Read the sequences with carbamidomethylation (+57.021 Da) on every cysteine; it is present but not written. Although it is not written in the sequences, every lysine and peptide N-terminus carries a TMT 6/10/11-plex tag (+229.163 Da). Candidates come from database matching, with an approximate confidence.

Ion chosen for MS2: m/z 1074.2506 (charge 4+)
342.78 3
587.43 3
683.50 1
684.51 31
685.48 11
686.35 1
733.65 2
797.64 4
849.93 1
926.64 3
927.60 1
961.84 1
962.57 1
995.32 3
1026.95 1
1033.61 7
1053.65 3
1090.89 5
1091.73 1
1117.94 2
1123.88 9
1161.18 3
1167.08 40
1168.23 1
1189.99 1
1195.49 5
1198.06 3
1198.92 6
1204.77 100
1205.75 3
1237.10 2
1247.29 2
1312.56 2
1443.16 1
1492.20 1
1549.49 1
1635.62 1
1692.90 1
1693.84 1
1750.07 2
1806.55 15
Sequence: NGENTAN[Deamidated]GEENGAHTIANNHTDMMEVDGDVEIPPNK
Confidence in the match: speculative
Runners-up: N[Deamidated]GENTANGEENGAHTIANNHTDMMEVDGDVEIPPNK (speculative); NGENTANGEEN[Deamidated]GAHTIANNHTDMMEVDGDVEIPPNK (speculative); NGENTANGEENGAHTIANNHTDMMEVDGDVEIPPNK with an M+1 precursor (speculative)
Precursor neutral mass: 4292.973 Da
What each peak is for the first candidate: y4++ 342.78; y3 587.43; y4 684.51; y4 M+1 685.48; y5 797.64; y6 926.64; y6 M+1 927.60; b29+++ 1090.89; b30+++ or y8-NH3 1123.88

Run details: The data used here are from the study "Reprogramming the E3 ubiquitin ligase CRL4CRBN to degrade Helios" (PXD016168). Material from Homo sapiens was analysed. Recorded for this sample: run type: fraction series; strain: Jurkat; material: cells; health: T-cell acute lymphoblastic leukemia cell line; time: 4 hours; tmt channels: vehicle (DMSO) x3, ALV1 1 µM, ALV2 1 µM; fraction: 14. Digestion protease: trypsin. Mass spectrometer Orbitrap Fusion Lumos, fragmentation CID. Expect fragment mass errors of up to 0.5 m/z.